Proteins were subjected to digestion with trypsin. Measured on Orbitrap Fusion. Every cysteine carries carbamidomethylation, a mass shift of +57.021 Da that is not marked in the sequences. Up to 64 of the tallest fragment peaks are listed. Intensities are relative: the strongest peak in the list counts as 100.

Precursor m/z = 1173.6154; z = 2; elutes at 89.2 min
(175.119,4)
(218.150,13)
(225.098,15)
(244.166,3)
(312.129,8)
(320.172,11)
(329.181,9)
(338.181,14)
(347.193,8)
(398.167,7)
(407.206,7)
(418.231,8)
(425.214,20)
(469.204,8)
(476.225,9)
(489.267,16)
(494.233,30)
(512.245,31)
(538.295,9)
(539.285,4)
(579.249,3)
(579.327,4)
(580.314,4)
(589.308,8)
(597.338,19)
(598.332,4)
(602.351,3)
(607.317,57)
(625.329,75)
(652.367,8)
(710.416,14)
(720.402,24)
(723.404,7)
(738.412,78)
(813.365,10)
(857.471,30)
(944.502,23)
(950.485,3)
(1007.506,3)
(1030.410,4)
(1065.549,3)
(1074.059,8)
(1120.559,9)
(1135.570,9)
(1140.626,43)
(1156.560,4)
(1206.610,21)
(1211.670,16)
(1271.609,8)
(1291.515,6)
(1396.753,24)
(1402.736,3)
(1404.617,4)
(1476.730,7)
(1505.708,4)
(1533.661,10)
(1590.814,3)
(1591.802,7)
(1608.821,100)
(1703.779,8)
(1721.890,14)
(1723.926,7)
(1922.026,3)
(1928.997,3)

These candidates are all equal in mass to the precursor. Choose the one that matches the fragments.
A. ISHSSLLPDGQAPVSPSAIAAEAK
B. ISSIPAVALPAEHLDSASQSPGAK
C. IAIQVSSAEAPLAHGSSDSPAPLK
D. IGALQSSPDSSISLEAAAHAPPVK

A.

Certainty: high
Matched peaks: 218.15 [y2] | 347.19 [y3] | 418.23 [y4] | 489.27 [y5] | 602.35 [y6] | 857.47 [y9] | 944.50 [y10] | 1140.63 [y12] | 1211.67 [y13] | 1396.75 [y15] | 1608.82 [y17] | 1721.89 [y18] | 1922.03 [y20] | 338.18 [b3] | 425.21 [b4] | 512.25 [b5] | 625.33 [b6] | 738.41 [b7] | 950.49 [b9] | 1007.51 [b10] | 1135.57 [b11] | 1206.61 [b12] | 1402.74 [b14] | 1929.00 [b20] | 329.18 [y3-18] | 597.34 [y13-18^2] | 1590.81 [y17-18] | 1591.80 [y17-17] | 320.17 [b3-18] | 407.21 [b4-18] | 494.23 [b5-18] | 607.32 [b6-18] | 720.40 [b7-18] | 710.42 [a7] | 225.10 [int. SH] | 312.13 [int. SHS] | 398.17 [int. PDGQ] | 469.20 [int. PDGQA] | 539.29 [int. PVSPSA]